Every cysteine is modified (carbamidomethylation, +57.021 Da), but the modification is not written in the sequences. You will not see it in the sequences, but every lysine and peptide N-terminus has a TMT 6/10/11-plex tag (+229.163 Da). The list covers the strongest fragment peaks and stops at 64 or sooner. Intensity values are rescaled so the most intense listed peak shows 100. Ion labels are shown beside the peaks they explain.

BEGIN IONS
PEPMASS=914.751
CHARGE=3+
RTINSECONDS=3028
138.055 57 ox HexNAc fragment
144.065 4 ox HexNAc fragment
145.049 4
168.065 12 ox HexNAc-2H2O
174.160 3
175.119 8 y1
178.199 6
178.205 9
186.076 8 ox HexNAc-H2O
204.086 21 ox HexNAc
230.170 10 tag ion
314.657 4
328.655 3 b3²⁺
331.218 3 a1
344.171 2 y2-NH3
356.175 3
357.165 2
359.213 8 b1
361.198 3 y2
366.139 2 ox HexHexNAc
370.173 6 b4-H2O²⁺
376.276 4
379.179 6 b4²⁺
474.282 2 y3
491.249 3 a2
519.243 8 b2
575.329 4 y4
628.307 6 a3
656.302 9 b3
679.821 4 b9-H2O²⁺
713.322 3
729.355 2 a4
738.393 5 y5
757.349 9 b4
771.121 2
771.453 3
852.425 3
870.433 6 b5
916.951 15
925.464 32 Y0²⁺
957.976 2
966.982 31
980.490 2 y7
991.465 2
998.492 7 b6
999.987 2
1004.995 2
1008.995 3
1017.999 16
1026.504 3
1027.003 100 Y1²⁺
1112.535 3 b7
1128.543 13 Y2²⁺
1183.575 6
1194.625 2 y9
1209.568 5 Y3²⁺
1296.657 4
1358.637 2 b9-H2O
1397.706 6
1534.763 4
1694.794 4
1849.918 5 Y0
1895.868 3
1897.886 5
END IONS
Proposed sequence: ECHTIQN[Glycan:HexNAc2Hex3]YTLWR
Confidence in the match: strong, 90%
Modifications: an N-glycan of composition HexNAc2Hex3 on N7 | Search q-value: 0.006 | From protein: Cathepsin Z (Ctsz, Q9WUU7) | Protein positions: 180-191 | Species: Mus musculus

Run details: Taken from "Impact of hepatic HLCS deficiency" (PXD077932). Taxonomy: Mus musculus. The protein sample was treated with trypsin for digestion. Setup: Orbitrap Fusion Lumos, HCD.